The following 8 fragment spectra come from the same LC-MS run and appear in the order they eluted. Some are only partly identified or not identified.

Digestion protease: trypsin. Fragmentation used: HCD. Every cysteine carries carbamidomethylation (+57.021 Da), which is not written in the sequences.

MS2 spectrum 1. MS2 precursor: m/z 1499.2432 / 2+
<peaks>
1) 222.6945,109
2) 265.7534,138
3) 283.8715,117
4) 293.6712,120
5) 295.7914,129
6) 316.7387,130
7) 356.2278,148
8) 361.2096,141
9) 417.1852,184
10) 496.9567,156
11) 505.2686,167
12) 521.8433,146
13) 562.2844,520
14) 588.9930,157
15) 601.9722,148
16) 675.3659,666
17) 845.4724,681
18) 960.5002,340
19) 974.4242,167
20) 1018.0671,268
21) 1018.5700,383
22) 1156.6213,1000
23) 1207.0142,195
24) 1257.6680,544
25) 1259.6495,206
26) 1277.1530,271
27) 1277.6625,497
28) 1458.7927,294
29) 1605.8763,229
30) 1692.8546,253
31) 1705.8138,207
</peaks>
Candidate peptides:
#1 VTVQTNDNTFADSFTVTPVDGILGGSVDK, 0.90
Elemental formula: C130H205N33O48; Backbone bonds with an ion: 7 of 28; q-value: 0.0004
Peaks accounted for: 361.2096 y3, 562.2844 y6, 675.3659 y7, 845.4724 y9, 960.5002 y10, 1156.6213 y12, 1257.6680 y13

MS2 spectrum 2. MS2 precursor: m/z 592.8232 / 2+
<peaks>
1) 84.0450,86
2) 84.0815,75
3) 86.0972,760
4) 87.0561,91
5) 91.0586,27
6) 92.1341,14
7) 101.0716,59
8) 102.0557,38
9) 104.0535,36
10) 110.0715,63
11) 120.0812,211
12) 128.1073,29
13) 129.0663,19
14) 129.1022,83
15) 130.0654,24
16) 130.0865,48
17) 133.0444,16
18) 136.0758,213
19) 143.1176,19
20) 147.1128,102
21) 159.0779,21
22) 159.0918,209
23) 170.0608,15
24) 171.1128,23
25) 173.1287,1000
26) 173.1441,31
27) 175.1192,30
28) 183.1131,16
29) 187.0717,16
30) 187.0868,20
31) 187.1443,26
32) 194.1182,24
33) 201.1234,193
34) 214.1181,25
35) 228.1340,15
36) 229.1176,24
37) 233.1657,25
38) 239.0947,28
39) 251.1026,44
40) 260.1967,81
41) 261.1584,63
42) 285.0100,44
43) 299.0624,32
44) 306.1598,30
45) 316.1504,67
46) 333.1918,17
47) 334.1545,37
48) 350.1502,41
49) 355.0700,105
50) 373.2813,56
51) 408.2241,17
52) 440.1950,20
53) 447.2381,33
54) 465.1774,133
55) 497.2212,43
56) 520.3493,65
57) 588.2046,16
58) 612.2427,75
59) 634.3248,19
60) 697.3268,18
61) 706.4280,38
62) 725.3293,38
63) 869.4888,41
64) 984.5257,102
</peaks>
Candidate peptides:
#1 SLDYWFLLK, 0.99
Elemental formula: C60H85N11O14; Backbone bonds with an ion: 7 of 8; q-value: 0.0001
Peaks accounted for: 84.0815 imm. K-NH3, 86.0972 imm. L/I, 120.0812 imm. F, 129.1022 y1-H2O, 130.0865 y1-NH3, 136.0758 imm. Y, 147.1128 y1, 159.0918 imm. W, 173.1287 a2, 183.1131 b2-H2O, 201.1234 b2, 229.1176 LD internal, 233.1657 FL-CO internal, 260.1967 y2, 261.1584 FL internal, 306.1598 WF-CO internal, 316.1504 b3, 334.1545 WF internal, 350.1502 YW internal, 373.2813 y3, 447.2381 WFL internal, 465.1774 DYW internal, 497.2212 YWF internal, 520.3493 y4, 612.2427 DYWF internal, 706.4280 y5, 869.4888 y6, 984.5257 y7

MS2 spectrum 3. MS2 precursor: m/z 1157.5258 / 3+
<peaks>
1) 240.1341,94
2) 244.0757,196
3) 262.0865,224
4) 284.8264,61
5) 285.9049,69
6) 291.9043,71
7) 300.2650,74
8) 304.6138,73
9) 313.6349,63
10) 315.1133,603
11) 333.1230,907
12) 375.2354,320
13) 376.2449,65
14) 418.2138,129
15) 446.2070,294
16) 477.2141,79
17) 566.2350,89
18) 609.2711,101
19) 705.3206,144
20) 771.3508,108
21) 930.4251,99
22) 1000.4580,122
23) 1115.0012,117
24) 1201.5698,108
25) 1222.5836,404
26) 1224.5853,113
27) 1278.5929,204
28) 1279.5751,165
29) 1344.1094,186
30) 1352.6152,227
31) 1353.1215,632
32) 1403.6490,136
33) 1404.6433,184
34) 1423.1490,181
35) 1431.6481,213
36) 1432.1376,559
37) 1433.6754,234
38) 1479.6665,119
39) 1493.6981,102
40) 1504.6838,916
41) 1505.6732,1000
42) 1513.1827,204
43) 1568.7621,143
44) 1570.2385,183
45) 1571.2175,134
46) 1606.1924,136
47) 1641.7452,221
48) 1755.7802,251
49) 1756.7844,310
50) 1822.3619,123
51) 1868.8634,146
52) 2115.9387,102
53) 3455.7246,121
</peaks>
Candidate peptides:
#1 CTALYGTPTMFIDMINHPEYANYNYDSIR, 0.90
Elemental formula: C154H224N38O48S3; Backbone bonds with an ion: 13 of 28; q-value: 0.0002
Peaks accounted for: 244.0757 b2-H2O, 262.0865 b2, 315.1133 b3-H2O, 333.1230 b3, 375.2354 y3, 418.2138 a4, 446.2070 b4, 609.2711 b5, 930.4251 y7, 1000.4580 y16(2+), 1278.5929 y10, 1344.1094 b23-NH3(2+), 1352.6152 b23(2+), 1353.1215 b23(2+) 13C, 1423.1490 y24-NH3(2+), 1431.6481 y24(2+), 1432.1376 y24(2+) 13C, 1504.6838 y12, 1513.1827 y25(2+), 1641.7452 y13, 1755.7802 y14, 1756.7844 y14 13C, 1868.8634 y15

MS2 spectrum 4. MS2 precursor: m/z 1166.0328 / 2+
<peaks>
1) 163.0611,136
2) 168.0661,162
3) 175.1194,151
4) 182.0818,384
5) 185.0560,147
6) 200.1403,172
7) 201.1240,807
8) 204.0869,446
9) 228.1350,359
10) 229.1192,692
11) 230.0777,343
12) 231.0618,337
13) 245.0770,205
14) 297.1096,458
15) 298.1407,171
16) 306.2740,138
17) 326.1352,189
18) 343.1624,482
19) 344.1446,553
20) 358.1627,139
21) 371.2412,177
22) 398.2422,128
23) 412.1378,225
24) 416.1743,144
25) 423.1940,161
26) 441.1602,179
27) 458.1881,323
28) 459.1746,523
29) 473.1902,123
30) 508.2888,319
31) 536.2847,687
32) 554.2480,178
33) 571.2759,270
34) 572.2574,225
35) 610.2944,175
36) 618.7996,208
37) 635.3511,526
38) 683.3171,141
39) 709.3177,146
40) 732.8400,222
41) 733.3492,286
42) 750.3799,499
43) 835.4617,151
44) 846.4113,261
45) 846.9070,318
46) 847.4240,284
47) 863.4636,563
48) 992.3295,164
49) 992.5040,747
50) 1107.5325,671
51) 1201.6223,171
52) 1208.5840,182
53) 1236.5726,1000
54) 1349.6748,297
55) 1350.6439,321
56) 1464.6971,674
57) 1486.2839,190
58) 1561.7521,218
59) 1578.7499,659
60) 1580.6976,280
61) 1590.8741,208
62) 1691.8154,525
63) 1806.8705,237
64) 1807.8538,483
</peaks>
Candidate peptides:
#1 VDLAHVDLEDELDNIDLDDY, 0.99
Elemental formula: C100H151N23O41; Backbone bonds with an ion: 15 of 19; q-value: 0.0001
Peaks accounted for: 182.0818 y1, 200.1403 NI-CO internal, 201.1240 DL-CO internal, 228.1350 NI internal, 229.1192 DL internal, 230.0777 DN internal, 231.0618 DD internal, 245.0770 ED internal, 297.1096 y2, 343.1624 LDN internal, 344.1446 DLD internal, 358.1627 DLE internal, 412.1378 y3, 458.1881 DNID internal, 459.1746 DLDD internal, 473.1902 DLED internal, 508.2888 a5, 536.2847 b5, 618.7996 b11(2+), 635.3511 b6, 732.8400 b13(2+), 750.3799 b7, 846.4113 b15(2+), 846.9070 b15(2+) 13C, 863.4636 b8, 992.5040 b9, 1107.5325 b10, 1208.5840 a11, 1236.5726 b11, 1349.6748 b12, 1464.6971 b13, 1578.7499 b14, 1691.8154 b15, 1806.8705 b16

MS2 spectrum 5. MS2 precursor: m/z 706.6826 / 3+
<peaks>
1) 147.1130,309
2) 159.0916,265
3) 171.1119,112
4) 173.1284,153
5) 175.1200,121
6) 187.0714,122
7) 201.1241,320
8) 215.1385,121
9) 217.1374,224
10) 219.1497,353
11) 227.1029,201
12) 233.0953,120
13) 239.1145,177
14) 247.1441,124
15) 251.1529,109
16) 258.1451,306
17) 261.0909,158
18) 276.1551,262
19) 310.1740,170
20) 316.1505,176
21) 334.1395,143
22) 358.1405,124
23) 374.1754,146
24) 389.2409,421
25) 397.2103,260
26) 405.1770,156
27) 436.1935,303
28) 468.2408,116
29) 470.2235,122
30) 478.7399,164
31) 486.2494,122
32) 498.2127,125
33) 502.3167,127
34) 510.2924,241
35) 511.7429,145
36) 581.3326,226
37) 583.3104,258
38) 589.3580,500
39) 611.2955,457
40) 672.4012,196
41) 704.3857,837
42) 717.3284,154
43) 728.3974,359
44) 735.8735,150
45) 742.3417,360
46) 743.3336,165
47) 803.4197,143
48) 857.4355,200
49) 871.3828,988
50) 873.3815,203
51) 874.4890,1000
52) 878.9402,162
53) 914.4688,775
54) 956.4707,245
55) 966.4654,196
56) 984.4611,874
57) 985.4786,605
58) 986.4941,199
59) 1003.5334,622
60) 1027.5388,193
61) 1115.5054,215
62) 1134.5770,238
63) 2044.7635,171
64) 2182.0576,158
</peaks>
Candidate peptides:
#1 MQTHLMELMEGLDSLIEK, 0.99
Elemental formula: C90H152N22O30S3; Backbone bonds with an ion: 13 of 17; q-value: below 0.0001
Peaks accounted for: 147.1130 y1, 171.1119 GL internal, 173.1284 SL-CO internal, 187.0714 EG internal, 201.1241 SL internal, 233.0953 ME-CO internal, 239.1145 TH internal, 251.1529 HL internal, 258.1451 y2-H2O, 261.0909 ME internal, 276.1551 y2, 316.1505 LDS internal, 374.1754 LME internal, 389.2409 y3, 436.1935 b7(2+), 498.2127 b4, 502.3167 y4, 589.3580 y5, 611.2955 b5, 704.3857 y6, 742.3417 b6, 871.3828 b7, 874.4890 y8, 956.4707 a8, 966.4654 b8-H2O, 984.4611 b8, 985.4786 y17-NH3(2+), 986.4941 y9-NH3, 1003.5334 y9, 1115.5054 b9, 1134.5770 y10

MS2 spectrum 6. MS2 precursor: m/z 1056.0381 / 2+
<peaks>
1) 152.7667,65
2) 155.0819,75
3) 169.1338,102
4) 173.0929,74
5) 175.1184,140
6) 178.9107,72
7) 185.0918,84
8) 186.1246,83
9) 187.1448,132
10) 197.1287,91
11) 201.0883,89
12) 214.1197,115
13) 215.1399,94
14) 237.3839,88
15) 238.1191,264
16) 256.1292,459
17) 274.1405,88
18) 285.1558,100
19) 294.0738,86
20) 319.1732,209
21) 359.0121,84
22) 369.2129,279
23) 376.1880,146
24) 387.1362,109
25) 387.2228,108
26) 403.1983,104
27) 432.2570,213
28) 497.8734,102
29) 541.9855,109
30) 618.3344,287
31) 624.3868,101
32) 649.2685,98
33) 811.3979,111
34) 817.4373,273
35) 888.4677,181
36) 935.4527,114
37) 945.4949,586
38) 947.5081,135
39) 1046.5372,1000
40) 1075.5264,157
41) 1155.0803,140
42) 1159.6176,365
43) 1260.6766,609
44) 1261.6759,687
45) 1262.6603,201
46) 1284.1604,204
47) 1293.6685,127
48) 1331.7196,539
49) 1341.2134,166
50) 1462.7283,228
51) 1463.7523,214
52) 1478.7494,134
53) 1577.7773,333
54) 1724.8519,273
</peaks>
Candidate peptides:
#1 ATTIFDMATLTGAQAWLSGR, 0.99
Elemental formula: C93H147N25O29S; Backbone bonds with an ion: 16 of 19; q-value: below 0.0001
Peaks accounted for: 155.0819 b2-H2O, 173.0929 b2, 175.1184 y1, 187.1448 TI-CO internal, 197.1287 TI-H2O internal, 215.1399 TI internal, 256.1292 b3-H2O, 274.1405 b3, 319.1732 y3, 369.2129 b4-H2O, 376.1880 IFD internal, 387.2228 b4, 432.2570 y4, 618.3344 y5, 817.4373 y7, 888.4677 y8, 945.4949 y9, 1046.5372 y10, 1159.6176 y11, 1260.6766 y12, 1261.6759 y12 13C, 1331.7196 y13, 1462.7283 y14, 1577.7773 y15, 1724.8519 y16

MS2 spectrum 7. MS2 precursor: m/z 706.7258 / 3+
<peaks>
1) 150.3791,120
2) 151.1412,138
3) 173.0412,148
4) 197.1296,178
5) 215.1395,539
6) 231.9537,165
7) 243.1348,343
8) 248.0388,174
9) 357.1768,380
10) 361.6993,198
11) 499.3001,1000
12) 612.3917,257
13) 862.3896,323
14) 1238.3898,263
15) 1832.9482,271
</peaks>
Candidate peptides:
#1 ELLENWLQMVLHIPINR, 0.60
Peaks accounted for: 215.1395 a2, 243.1348 b2, 357.1768 LEN internal, 499.3001 y4, 612.3917 y5

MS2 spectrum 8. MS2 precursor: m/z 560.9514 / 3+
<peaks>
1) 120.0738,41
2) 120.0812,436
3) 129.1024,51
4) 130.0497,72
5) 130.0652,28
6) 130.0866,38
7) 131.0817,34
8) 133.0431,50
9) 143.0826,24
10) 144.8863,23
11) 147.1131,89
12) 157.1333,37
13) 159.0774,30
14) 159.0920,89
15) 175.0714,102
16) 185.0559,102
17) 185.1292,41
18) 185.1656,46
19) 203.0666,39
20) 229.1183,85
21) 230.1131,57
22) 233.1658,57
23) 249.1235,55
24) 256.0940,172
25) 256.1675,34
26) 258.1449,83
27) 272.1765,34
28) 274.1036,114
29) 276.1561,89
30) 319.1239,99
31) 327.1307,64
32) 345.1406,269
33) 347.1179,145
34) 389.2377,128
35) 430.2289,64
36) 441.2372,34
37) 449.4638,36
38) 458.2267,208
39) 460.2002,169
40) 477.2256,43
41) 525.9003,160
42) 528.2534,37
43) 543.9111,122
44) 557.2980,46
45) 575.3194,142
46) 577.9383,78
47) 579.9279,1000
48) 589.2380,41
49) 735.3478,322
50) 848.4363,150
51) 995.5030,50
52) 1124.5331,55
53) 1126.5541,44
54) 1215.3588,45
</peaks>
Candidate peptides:
#1 DSAALVEFLCWLEK, 0.99
Elemental formula: C77H117N17O23S; Backbone bonds with an ion: 12 of 13; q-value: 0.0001
Peaks accounted for: 120.0812 imm. F, 129.1024 y1-H2O, 130.0866 y1-NH3, 131.0817 SA-CO internal, 133.0431 imm. C(cam), 143.0826 AA internal, 147.1131 y1, 157.1333 AL-CO internal, 159.0774 SA internal, 159.0920 imm. W, 175.0714 a2, 185.0559 b2-H2O, 185.1292 AL internal, 203.0666 b2, 229.1183 VE internal, 230.1131 SAA internal, 256.0940 b3-H2O, 256.1675 AAL internal, 258.1449 y2-H2O, 274.1036 b3, 276.1561 y2, 319.1239 CW-CO internal, 327.1307 b4-H2O, 345.1406 b4, 347.1179 CW internal, 389.2377 y3, 430.2289 a5, 458.2267 b5, 460.2002 LCW internal, 557.2980 b6, 575.3194 y4, 735.3478 y5, 848.4363 y6, 995.5030 y7